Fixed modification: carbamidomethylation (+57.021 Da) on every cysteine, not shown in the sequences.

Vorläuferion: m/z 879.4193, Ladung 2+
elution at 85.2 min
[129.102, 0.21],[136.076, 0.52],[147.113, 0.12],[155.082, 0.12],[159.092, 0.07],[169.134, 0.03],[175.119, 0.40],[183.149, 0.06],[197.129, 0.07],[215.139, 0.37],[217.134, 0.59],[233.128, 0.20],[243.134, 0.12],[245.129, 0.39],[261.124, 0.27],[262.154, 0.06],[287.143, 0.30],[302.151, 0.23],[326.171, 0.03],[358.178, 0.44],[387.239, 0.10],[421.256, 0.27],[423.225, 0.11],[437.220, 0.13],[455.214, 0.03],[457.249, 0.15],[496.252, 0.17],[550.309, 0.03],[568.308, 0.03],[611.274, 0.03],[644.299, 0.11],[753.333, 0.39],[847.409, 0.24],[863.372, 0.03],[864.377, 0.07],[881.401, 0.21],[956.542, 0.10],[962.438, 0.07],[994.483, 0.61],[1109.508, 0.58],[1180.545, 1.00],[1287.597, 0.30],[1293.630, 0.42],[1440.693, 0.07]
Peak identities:
175.119: y1
421.256: y3
753.333: y6
881.401: y7
994.483: y8
1109.508: y9
1180.545: y10
1293.630: y11
1440.693: y12
864.377: y7-NH3
155.082: int. GP
217.134: int. PF-CO
245.129: int. PF
302.151: int. GPF
136.076: imm. Y
Candidate peptides:
1. YGPFLADLQGCDFVR, 0.99
Modified residues: only the fixed ones
Formula: C80H116N20O23S
Theoretical neutral mass: 1756.8243 Da
Backbone bonds with an ion: 9 of 14
Order not fixed by the main ion series: Y1-P3, G10-D12, F13-V14

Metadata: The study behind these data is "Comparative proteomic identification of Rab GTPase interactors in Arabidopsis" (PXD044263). The sample under study is from Arabidopsis thaliana. Recorded for this sample: strain: Col-0; material: roots; treatment: naphthyl acetic acid; dose: 5 µM; time: 3 days after treatment (17 days growth); medium: 0.3x Murashige and Skoog, 1% sucrose, liquid; extract: anti-GFP co-immunoprecipitation of crosslinked microsomes. The protein sample was treated with trypsin for digestion. MS used: Q Exactive.